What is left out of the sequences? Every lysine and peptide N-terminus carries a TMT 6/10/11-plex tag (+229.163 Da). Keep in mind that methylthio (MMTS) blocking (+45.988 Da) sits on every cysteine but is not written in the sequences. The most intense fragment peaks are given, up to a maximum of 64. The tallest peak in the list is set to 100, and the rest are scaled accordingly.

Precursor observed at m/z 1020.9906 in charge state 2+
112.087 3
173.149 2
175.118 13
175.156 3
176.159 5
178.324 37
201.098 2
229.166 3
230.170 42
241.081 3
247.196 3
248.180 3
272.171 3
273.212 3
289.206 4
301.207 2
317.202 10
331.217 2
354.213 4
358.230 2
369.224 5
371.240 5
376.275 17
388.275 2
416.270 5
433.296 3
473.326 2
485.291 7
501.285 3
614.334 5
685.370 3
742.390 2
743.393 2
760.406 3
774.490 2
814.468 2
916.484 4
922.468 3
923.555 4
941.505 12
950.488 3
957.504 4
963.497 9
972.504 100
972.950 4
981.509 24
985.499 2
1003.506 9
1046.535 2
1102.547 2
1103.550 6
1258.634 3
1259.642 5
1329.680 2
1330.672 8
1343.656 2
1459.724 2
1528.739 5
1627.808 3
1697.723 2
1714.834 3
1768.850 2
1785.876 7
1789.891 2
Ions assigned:
175.12: y1 +R
371.24: y3 +PV
916.48: y9
1102.55: y11 +GE
1258.63: y13 +GV
1329.68: y14 +A
317.20: b1 +S
416.27: b2 +V
354.21: y3-NH3
485.29: b3-H3PO4
614.33: b4-H3PO4
685.37: b5-H3PO4
742.39: b6-H3PO4
1343.66: b13-H3PO4
289.21: a1
388.28: a2
112.09: R-NH3 immonium
230.17: intact tag
Possible identities:
1. SVS[Phospho]EAGVGESSAATQPVR: 99%
PTMs: phosphorylation on S3; Precursor error: -3.0 ppm; Share of listed intensity explained: 26%; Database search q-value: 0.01; Protein match: Myomesin-3 (Myom3, A2ABU4); Precursor neutral mass: 2039.967 Da; Order taken from the database: S3-E4, G6-V7, G8-E9, S10-Q15, P16-V17

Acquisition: Origin (species): Mus musculus. Recorded for this sample: strain: C57BL/6J; material: quadriceps muscle; extract: TiO2 phosphopeptide enrichment (acetyl-lysine flow-through); sex: female; mixed groups: young, aged, aged + Corylin, pooled reference. The peptides result from digestion with trypsin. Source instrument: Orbitrap Fusion Lumos.